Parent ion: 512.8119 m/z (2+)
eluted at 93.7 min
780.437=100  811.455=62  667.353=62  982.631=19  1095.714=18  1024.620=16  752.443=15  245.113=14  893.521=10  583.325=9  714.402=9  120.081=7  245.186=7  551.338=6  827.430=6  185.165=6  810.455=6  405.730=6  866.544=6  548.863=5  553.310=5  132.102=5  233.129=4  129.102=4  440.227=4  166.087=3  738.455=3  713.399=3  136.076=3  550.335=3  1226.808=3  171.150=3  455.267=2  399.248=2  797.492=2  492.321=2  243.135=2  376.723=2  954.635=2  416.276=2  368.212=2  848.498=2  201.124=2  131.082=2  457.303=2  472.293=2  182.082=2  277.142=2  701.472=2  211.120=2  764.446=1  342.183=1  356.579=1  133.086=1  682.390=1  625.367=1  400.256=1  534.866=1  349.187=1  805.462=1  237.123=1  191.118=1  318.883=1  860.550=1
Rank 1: ARPDINLIL (confidence 99%)
Modifications: none
Molecular formula: C46H81N13O13
Precursor error: +1.5 ppm
Backbone bonds with an ion: 5 of 8
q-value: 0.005
Protein match: Transmembrane protein with metallophosphoesterase domain (TMPPE, Q6ZT21)
Order not shown by the fragments: A1-D4
Annotated peaks: y1 (132.102); b2-NH3 (211.120); y2 (245.186); b4 (440.227); b5 (553.310); b6 (667.353); a7 (752.443); b7 (780.437); b8 (893.521); parent (1024.620)

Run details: The material is from Homo sapiens. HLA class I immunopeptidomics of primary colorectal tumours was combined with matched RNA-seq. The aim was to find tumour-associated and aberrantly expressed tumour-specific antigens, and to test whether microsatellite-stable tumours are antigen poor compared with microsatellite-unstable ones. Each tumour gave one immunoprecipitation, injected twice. The sample: material: primary tumor tissue (colon); clinical group: colorectal adenocarcinoma; extract: HLA class I peptides (W6/32 immunoprecipitation). Keep in mind that nobody digested this sample with a protease before measuring it. Data were collected on Orbitrap Ascend.